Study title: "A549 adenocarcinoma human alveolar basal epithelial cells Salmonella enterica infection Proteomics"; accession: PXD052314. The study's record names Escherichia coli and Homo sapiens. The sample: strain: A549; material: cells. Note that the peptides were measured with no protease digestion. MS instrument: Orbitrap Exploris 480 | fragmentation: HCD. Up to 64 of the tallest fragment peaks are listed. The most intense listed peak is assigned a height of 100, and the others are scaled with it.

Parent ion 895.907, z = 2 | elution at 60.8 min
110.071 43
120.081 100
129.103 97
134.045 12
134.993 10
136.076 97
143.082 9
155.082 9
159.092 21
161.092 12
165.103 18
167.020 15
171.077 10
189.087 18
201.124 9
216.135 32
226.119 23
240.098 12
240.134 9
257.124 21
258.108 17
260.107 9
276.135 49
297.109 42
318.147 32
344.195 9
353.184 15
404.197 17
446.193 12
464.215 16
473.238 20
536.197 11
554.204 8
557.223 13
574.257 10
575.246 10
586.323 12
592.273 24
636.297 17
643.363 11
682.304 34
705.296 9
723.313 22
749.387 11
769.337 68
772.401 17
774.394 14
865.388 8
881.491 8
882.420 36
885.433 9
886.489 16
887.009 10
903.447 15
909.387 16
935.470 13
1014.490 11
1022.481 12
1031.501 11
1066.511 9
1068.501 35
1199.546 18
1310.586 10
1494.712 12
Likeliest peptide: STFQQMWISKQEYD
Match confidence: 99%
Next best: none
Modified residues: none
Theoretical neutral mass: 1789.7981 Da
Order taken from the database: S1-T2, F3-Q4, Q11-E12
Annotation: 120.081: F immonium; 134.045: y1; 136.076: Y immonium; 159.092: W immonium; 161.092: a2; 171.077: b2-H2O; 189.087: b2; 201.124: internal IS; 216.135: internal SK; 240.098: internal QE-H2O; 257.124: internal QQ; 258.108: internal QE; 260.107: internal QM; 276.135: internal FQ; 297.109: y2; 318.147: b3-H2O; 344.195: internal SKQ; 464.215: b4; 473.238: internal SKQE; 536.197: y4-H2O; 554.204: y4; 574.257: b5-H2O; 575.246: b5-NH3; 592.273: b5; 682.304: y5; 705.296: b6-H2O; 723.313: b6; 769.337: y6; 865.388: y7-NH3; 882.420: y7; 909.387: b7; 1022.481: b8; 1068.501: y8; 1199.546: y9; 1310.586: y10-NH3; 1494.712: b12